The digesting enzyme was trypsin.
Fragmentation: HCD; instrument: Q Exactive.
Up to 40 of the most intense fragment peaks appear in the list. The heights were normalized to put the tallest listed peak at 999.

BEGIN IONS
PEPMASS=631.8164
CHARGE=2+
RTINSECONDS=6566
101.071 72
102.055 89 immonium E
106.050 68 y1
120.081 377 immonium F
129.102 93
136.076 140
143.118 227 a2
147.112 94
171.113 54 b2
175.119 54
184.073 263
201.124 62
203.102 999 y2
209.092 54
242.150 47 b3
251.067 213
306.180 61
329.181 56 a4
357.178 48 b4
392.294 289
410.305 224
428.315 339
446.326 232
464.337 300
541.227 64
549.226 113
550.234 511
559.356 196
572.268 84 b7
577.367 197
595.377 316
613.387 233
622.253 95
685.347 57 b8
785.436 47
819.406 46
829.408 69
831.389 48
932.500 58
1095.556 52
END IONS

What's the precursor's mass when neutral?
1261.618 Da. Working: subtract the proton mass 1.00728 from the m/z, then multiply by 2.

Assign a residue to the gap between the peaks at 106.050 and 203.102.
The residue mass of proline (P) is 97.053, which matches the gap of 97.052.

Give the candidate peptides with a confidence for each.
LGADSGALVFEPS
Confidence in the match: near certain, 99%

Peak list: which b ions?
b2, b3, b4, b7 and b8.

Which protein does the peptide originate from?
Plastocyanin (D9Q98_004717, A0A9D4YXS7), residues 55 to 67.

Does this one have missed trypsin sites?
Missed cleavages: none.